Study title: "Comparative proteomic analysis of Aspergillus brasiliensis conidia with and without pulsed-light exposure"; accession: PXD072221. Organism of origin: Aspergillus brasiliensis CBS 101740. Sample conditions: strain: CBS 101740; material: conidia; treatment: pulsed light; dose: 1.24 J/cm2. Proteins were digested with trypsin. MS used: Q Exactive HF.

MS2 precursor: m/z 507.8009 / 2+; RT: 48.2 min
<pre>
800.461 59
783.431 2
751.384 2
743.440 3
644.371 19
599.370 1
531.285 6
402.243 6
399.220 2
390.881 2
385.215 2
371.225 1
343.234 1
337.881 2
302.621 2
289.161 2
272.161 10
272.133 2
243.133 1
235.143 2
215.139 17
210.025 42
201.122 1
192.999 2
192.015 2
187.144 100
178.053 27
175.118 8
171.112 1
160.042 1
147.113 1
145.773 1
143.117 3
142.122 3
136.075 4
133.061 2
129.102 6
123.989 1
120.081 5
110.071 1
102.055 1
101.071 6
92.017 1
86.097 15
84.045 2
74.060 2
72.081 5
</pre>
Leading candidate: TIGVLELNR (0.99)
PTMs: none
Formula: C44H79N13O14
Theoretical neutral mass: 1013.5869 Da
Precursor error: +0.3 ppm
Cleavages seen: 7 of 8
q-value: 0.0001
Protein match: Catalase (ASPBRDRAFT_130627, A0A1L9UD77)
Protein's organism: Aspergillus brasiliensis
Observed mass: 1013.587 Da
Peak annotations: immonium V (72.081); a1 (74.060); immonium E-H2O (84.045); immonium L/I (86.097); immonium E (102.055); IG-CO internal (143.117); IG internal (171.112); y1 (175.118); a2 (187.144); b2 (215.139); LE internal (243.133); y2-NH3 (272.133); b3 (272.161); y2 (289.161); a4 (343.234); b4 (371.225); y3-NH3 (385.215); GVLE internal (399.220); y3 (402.243); y4 (531.285); y5 (644.371); y6 (743.440); y7-NH3 (783.431); y7 (800.461)